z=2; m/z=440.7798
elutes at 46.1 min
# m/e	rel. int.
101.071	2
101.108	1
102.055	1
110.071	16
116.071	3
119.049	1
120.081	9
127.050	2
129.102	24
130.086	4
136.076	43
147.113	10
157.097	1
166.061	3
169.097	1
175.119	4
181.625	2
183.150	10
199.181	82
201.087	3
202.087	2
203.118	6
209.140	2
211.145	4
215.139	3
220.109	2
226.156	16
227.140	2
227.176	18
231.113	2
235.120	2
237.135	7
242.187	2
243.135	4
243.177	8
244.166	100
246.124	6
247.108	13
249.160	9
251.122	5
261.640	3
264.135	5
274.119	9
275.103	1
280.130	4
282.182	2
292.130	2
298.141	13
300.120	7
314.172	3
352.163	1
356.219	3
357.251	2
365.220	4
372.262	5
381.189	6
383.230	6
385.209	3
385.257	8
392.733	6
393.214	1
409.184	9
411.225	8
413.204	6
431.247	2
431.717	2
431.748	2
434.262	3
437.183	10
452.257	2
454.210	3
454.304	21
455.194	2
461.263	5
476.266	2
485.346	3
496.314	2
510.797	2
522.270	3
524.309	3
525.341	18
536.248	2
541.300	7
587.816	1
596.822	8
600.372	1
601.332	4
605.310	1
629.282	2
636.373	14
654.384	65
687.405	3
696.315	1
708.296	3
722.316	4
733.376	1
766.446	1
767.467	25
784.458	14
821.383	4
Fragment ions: 244.166: y2, 199.181: a2, 654.384: y6, 767.467: y7, 129.102: y1-H2O, 454.304: y4, 227.176: b2, 525.341: y5, 226.156: y2-H2O, 636.373: y6-H2O, 298.141: internal EAP, 147.113: y1, 183.150: internal PI-CO, 411.225: internal IEAP, 211.145: internal PI, 280.130: internal EAP-H2O, 243.135: internal IE, 130.086: y1-NH3, 524.309: b5, 201.087: internal EA, 215.139: internal IE-CO, 356.219: b3, 314.172: internal IEA, 496.314: a5, 357.251: y3, 282.182: internal API, 227.140: y2-NH3, 101.108: K immonium, 102.055: E immonium, 169.097: internal AP
Match: IIEAPIPK
Confidence: very strong
Chemical formula: C42H73N9O11; Theoretical neutral mass: 879.5430 Da; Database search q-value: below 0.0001; Stretches of unproven order: none

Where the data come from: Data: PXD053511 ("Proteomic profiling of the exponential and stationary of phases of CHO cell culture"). Sample from Cricetulus griseus. The sample: strain: CHO-K1GS (non-antibody producing); material: cell pellet; medium: CD FortiCHO with 4 mM L-glutamine; treatment: cycloheximide before harvest; dose: 100 µg/ml for 5 min; time: 96 h (exponential phase). Protein cleavage by trypsin. Spectra were recorded on Orbitrap Eclipse using HCD fragmentation.